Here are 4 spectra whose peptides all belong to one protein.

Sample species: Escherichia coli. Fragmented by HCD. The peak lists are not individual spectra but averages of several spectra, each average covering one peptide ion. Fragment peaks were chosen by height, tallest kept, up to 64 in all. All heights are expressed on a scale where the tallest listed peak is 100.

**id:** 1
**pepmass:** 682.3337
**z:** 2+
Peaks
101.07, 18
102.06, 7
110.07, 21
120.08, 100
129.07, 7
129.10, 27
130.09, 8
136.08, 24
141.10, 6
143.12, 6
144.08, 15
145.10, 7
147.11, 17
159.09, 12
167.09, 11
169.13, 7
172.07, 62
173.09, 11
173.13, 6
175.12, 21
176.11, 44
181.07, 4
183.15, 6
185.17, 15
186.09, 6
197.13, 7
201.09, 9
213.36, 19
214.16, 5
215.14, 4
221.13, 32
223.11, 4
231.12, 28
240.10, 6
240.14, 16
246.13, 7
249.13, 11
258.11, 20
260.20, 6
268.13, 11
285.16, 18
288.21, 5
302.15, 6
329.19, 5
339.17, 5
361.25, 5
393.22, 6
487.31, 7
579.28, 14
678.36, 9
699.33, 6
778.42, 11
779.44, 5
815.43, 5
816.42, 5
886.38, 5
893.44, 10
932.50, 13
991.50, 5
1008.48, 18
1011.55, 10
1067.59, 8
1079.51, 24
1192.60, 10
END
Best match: [Carbamyl]-QIADDYQQALR
Assignment confidence: 99%
Fragment ions:
175.12  y(1) +R
288.21  y(2) +L
487.31  y(4) +QA
778.42  y(6) +YQ
893.44  y(7) +D
1008.48  y(8) +D
1079.51  y(9) +A
1192.60  y(10) +I
172.07  b(1) +[Carbamyl]-Q
285.16  b(2) +I
268.13  b(2)-NH3
339.17  b(3)-NH3
144.08  a(1)
101.07  imm(Q)
136.08  imm(Y)
779.44  y(6) M+1

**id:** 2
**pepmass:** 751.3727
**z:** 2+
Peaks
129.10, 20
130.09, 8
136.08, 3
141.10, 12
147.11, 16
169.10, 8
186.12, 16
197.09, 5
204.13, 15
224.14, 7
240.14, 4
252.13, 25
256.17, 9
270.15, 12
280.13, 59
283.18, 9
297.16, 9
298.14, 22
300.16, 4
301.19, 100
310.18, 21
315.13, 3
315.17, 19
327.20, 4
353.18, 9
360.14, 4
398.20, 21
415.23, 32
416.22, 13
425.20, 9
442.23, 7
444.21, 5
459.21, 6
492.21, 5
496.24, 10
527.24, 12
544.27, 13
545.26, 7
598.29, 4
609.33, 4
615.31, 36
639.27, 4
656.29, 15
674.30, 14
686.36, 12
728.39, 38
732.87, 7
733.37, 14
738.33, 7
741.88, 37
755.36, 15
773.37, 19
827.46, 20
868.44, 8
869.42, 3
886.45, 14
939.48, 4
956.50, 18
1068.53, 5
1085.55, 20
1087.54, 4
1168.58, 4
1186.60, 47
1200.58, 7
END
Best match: EK[Carboxymethyl]TEEVIAENPGK
Assignment confidence: 99%
Fragment ions:
147.11  y(1) +K
204.13  y(2) +G
301.19  y(3) +P
415.23  y(4) +N
544.27  y(5) +E
615.31  y(6) +A
728.39  y(7) +I
827.46  y(8) +V
956.50  y(9) +E
1085.55  y(10) +E
1186.60  y(11) +T
129.10  y(1)-H2O
130.09  y(1)-NH3
186.12  y(2)-H2O
283.18  y(3)-H2O
398.20  y(4)-NH3
527.24  y(5)-NH3
598.29  y(6)-NH3
939.48  y(9)-NH3
1068.53  y(10)-NH3
1168.58  y(11)-H2O
298.14  b(2)-H2O
869.42  b(7)-H2O
315.13  int AEN
360.14  int TEE
459.21  int TEEV

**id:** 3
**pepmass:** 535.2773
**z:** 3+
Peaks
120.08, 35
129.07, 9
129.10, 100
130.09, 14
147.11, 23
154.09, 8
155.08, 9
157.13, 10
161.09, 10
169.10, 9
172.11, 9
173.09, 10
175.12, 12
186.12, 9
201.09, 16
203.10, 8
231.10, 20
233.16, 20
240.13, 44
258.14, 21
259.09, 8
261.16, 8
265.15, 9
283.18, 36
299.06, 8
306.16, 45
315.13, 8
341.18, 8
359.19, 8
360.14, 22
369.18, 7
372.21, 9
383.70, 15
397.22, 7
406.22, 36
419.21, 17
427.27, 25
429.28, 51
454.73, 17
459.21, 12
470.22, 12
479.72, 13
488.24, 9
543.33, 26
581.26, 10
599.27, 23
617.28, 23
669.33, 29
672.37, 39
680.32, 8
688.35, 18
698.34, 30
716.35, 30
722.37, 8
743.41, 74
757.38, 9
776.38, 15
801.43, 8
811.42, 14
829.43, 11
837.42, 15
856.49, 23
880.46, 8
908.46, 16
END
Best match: EKTE[Dioxidation]EVIAENPGKK
Assignment confidence: 99%
Fragment ions:
147.11  y(1) +K
429.28  y(4) +PGK
543.33  y(5) +N
672.37  y(6) +E
743.41  y(7) +A
372.21  y(7)++
856.49  y(8) +I
258.14  b(2) +EK
359.19  b(3) +T
129.10  y(1)-H2O
130.09  y(1)-NH3
240.13  b(2)-H2O
341.18  b(3)-H2O
283.18  int PGK
315.13  int AEN
397.22  int NPGK

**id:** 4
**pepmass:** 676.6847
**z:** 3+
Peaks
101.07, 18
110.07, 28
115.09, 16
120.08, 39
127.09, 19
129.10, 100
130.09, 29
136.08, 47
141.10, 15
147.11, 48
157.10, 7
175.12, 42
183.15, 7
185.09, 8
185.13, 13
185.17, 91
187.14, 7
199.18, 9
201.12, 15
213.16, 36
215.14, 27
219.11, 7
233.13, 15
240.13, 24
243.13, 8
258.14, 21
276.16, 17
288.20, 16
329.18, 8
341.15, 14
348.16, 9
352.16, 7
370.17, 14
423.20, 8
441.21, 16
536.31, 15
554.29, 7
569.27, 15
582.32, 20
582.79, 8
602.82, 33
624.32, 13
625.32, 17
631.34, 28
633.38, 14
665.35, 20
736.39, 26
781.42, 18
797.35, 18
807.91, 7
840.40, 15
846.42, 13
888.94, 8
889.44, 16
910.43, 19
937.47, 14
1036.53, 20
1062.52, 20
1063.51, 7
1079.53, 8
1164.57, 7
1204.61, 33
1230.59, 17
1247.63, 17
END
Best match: VLS[Carbamyl]GPQAQPAGDKAEFIEK
Assignment confidence: 99%
Fragment ions:
147.11  y(1) +K
276.16  y(2) +E
536.31  y(4) +FI
665.35  y(5) +E
736.39  y(6) +A
1036.53  y(9) +GDK
554.29  y(10)++ +A
1204.61  y(11) +P
602.82  y(11)++
213.16  b(2) +VL
1164.57  b(12)
129.10  y(1)-H2O
130.09  y(1)-NH3
258.14  y(2)-H2O
185.17  a(2)
329.18  int KAE
341.15  int PAGD
348.16  int AEF
101.07  imm(Q)
120.08  imm(F)

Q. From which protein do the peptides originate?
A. 6-phosphogluconate dehydrogenase, decarboxylating (gnd, P00350).

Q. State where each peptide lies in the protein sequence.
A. EKTEEVIAENPGK (37-49), EKTEEVIAENPGKK (37-50), VLSGPQAQPAGDKAEFIEK (302-320), QIADDYQQALR (395-405).

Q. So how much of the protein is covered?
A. Coverage: 44 of 468 residues, 9%.